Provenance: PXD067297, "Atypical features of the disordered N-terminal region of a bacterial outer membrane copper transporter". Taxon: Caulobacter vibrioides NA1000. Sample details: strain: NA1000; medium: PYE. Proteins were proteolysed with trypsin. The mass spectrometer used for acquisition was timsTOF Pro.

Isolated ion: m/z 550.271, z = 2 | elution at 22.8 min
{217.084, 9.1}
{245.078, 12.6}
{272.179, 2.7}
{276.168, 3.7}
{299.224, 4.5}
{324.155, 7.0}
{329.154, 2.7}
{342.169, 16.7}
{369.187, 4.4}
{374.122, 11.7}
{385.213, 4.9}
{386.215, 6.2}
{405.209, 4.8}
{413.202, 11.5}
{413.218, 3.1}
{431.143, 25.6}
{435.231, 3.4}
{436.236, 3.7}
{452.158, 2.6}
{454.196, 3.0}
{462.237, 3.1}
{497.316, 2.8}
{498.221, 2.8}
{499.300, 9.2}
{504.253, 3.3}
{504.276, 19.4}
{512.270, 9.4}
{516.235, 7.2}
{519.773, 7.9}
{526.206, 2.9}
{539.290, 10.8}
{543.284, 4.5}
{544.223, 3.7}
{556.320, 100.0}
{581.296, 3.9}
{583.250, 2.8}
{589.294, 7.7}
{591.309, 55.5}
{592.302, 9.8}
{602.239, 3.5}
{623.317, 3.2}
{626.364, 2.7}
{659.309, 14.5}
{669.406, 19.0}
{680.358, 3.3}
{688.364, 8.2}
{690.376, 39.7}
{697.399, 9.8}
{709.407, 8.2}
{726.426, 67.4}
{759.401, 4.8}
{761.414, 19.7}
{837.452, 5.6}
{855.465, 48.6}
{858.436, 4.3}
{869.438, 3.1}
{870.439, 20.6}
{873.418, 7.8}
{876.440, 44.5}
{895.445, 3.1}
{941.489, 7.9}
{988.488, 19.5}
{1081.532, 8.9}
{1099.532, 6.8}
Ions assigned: 386.215 is y3 +RPN, 499.300 is y4 +L, 556.320 is y5 +G, 669.406 is y6 +L, 726.426 is y7 +G, 855.465 is y8 +E, 245.078 is b2 +DE, 374.122 is b3 +E, 431.143 is b4 +G, 544.223 is b5 +L, 870.439 is b8 +GLR, 369.187 is y3-NH3, 539.290 is y5-NH3, 709.407 is y7-NH3, 837.452 is y8-H2O, 217.084 is a2, 516.235 is a5
Sequence: DEEGLGLRPN
Reliability: near certain
PTMs: none | Theoretical neutral mass: 1098.5306 Da | Bonds covered: 7 of 9 | Source protein: TonB-dependent receptor (CCNA_00138, A0A0H3C625) | Location: 95-104 | Protein's organism: Caulobacter vibrioides | Neutral mass: 1098.527 Da | Order not fixed by the main ion series: D1-E2, P9-N10